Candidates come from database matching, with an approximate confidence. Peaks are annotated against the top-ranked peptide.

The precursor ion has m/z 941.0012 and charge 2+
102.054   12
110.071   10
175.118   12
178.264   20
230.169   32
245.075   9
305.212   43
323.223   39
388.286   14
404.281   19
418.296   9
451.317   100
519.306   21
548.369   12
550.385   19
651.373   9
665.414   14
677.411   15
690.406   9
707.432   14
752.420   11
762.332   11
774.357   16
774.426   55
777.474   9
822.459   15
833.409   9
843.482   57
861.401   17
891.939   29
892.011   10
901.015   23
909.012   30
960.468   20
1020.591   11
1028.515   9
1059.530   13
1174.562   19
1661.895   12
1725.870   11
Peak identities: 451.317 [y1], 707.432 [y3], 822.459 [y4], 1020.591 [y6], 404.281 [b1], 519.306 [b2], 762.332 [b3], 861.401 [b4], 960.468 [b5], 1059.530 [b6], 1174.562 [b7], 690.406 [y3-NH3], 833.409 [a4], 892.011 [precursor-H3PO4++], 305.212 [intact tag]
Potential peptides:
1) (tmtpro)-VDY(ph)VVVDQQK(tmtpro), probability 0.99
Theoretical neutral mass: 1879.9942 Da
Explained intensity: 40%
Cleavages seen: 8 of 9
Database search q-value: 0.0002
Observed mass: 1879.988 Da
Order not fixed by the main ion series: none

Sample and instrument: The sample: fraction: 5. The enzyme used for digestion was trypsin. Fragmentation = HCD.